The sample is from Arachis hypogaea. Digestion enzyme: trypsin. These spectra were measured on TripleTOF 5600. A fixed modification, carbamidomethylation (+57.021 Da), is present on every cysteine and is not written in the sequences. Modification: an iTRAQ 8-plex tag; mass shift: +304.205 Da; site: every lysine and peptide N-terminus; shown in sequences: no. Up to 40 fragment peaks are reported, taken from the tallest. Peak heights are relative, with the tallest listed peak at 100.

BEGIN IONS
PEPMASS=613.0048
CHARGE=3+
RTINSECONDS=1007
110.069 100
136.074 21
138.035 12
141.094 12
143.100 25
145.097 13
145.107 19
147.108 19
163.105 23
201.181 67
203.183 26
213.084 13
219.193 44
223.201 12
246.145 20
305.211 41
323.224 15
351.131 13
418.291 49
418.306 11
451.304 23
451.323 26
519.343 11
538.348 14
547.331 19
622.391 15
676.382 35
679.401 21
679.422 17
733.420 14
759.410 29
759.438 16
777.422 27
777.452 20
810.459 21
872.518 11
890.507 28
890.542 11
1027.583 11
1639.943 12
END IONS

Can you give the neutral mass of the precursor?
The neutral mass is 1835.993 Da, from (m/z − 1.00728) × 3.

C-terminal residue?
Lysine, written K.

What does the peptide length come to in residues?
Length: 11 residues.

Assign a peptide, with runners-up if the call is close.
  IEETLHMGGNK [firm]

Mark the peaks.
H immonium: 110.069
intact tag: 305.211
b1: 418.291
y1: 451.323
a2: 519.343
b2: 547.331
y3: 622.391
b3: 676.382
y4: 679.401
b4-H2O: 759.410
b4: 777.422
y5: 810.459
b5-H2O: 872.518
b5: 890.507
b6: 1027.583

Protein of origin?
Uncharacterized protein (Ahy_A06g029141, A0A445CSM1), residues 545 to 555.